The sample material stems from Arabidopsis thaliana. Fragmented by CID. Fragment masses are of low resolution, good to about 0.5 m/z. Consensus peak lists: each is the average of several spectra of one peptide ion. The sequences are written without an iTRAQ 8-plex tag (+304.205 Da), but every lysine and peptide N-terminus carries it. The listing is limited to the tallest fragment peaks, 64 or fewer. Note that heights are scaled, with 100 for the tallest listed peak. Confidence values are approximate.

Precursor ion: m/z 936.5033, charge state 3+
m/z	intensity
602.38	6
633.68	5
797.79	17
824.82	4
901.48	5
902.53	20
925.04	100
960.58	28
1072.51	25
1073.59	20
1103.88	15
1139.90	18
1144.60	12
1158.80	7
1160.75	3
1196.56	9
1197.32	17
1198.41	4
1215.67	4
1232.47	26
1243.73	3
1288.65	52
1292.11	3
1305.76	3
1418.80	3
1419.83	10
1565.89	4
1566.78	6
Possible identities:
1. RVQLAETYLSQAALGDANADAIGR - probable, 90%
Modifications: only the fixed ones
Elemental formula: C113[13C]7H199N36[15N]O40
Monoisotopic mass: 2806.4880 Da
Intensity explained: 70%
From protein: Ribulose bisphosphate carboxylase/oxygenase activase, chloroplastic (RCA, P10896)
Location: 409-432
Protein's organism: Arabidopsis thaliana
Order not shown by the fragments: R1-Y8, L9-Q11, D16-N18, A19-A21, G23-R24
Matched peaks:
602.38	6	y6
633.68	5	b8^2+
797.79	17	b11^2+
824.82	4	n/a
901.48	5	n/a
902.53	20	y9
925.04	100	b14^2+
960.58	28	n/a
1072.51	25	y11
1073.59	20	y11 isotope
1103.88	15	b18^2+
1139.90	18	n/a
1144.60	12	n/a
1158.80	7	n/a
1160.75	3	n/a
1196.56	9	b20^2+ or y13-18
1197.32	17	n/a
1198.41	4	n/a
1215.67	4	n/a
1232.47	26	b21^2+
1243.73	3	n/a
1288.65	52	b22^2+
1292.11	3	n/a
1305.76	3	n/a
1418.80	3	n/a
1419.83	10	n/a
1565.89	4	a11
1566.78	6	n/a